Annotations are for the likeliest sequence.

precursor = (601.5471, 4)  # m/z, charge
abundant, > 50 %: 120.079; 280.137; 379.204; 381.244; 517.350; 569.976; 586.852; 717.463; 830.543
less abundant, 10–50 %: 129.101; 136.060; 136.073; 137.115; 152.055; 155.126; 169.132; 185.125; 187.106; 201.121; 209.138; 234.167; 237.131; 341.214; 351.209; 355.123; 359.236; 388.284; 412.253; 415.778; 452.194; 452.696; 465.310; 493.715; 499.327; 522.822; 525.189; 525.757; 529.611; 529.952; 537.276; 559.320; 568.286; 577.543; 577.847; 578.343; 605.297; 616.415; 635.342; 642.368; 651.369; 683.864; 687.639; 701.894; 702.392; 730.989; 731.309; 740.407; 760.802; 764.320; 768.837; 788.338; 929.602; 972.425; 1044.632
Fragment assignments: y1 +R[Label:13C(6)15N(4)] = 185.125; y3 +PV = 381.244; y4 +K[Label:13C(6)15N(2)] = 517.350; y5 +V = 616.415; y6 +T = 717.463; y6²⁺ = 359.236; y7 +L = 830.543; y7²⁺ = 415.778; y8 +V = 929.602; y8²⁺ = 465.310; y9 +D = 1044.632; y9²⁺ = 522.822; y10²⁺ +Q = 586.852; y11²⁺ +E = 651.369; y12²⁺ +T = 701.894; b3 +AAH = 280.137; b4 +V = 379.204; b6 +PE = 605.297; y10-H2O²⁺ = 577.847; y10-NH3²⁺ = 578.343; y11-H2O²⁺ = 642.368; b9-H3PO4²⁺ = 452.194; a4 = 351.209; int(TV) = 201.121; int(HV-CO) = 209.138; int(K[Label:13C(6)15N(2)]P) = 234.167; int(HV) = 237.131; b9-H3PO4²⁺ 13C = 452.696
Candidates, best first:
  AAHVPENS[Phospho]DTEQDVLTVK[Label:13C(6)15N(2)]PVR[Label:13C(6)15N(4)] (98%)
Modified residues: phosphorylation on S8, a heavy SILAC label on K18 and a heavy SILAC label on R21
Elemental formula: C86[13C]12H162N23[15N]6O38P
Monoisotopic mass: 2402.1598 Da
Mass error: -0.2 ppm
Bond coverage: 14 of 20
Order taken from the database: A1-H3, P5-E6, N7-D9, P19-V20

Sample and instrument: Source species: Homo sapiens. Note that the instrument was Orbitrap Fusion.